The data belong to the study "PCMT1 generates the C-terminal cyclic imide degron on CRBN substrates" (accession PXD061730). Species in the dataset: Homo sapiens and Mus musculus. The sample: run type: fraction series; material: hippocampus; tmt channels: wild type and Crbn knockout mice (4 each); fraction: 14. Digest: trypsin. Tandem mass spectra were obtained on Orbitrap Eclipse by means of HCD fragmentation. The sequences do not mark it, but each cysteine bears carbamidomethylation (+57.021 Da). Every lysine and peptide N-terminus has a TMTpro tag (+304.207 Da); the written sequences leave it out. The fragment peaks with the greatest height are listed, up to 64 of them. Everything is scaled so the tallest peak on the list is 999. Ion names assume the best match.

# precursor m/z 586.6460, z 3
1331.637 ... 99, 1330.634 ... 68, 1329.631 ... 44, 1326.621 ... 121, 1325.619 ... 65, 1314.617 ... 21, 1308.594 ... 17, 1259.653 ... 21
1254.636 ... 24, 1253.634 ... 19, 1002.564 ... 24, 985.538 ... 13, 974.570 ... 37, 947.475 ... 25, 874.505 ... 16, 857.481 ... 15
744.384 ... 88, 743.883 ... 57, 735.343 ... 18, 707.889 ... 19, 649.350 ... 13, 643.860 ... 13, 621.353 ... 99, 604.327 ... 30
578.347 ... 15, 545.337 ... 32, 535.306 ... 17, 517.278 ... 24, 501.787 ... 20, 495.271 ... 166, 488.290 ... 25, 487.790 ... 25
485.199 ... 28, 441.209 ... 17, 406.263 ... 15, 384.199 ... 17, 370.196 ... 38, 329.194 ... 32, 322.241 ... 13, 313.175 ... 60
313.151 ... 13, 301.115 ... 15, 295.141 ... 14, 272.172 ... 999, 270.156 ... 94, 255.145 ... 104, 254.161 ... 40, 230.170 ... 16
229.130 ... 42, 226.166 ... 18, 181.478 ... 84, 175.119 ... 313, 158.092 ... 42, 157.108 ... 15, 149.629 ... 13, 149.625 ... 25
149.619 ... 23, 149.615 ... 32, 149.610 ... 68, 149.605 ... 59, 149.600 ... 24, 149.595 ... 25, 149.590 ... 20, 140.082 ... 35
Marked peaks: 175.119 is y1, 272.172 is y2, 406.263 is b1, 874.505 is b5, 1002.564 is b6, 501.787 is b6^2+, 743.883 is b11^2+, 157.108 is y1-18, 158.092 is y1-17, 254.161 is y2-18, 255.145 is y2-17, 545.337 is b2-17, 857.481 is b5-17, 985.538 is b6-17, 649.350 is b9-17^2+, 974.570 is a6, 295.141 is internal PSQ-18, 301.115 is internal QGD, 313.151 is internal PSQ, 441.209 is internal PSQQ, 485.199 is internal PSQGD, 744.384 is b11^2+ isotope
Top candidate: TRPSQQPSQGDPR
Conf.: fairly confident, 90%
Lower-ranked matches: none close
Monoisotopic mass: 1756.9141 Da
Error: +1.2 ppm
Matched intensity: 53%
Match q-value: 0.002
Organism: Mus musculus
Neutral mass: 1756.916 Da
Order not fixed by the main ion series: R2-Q5, P7-D11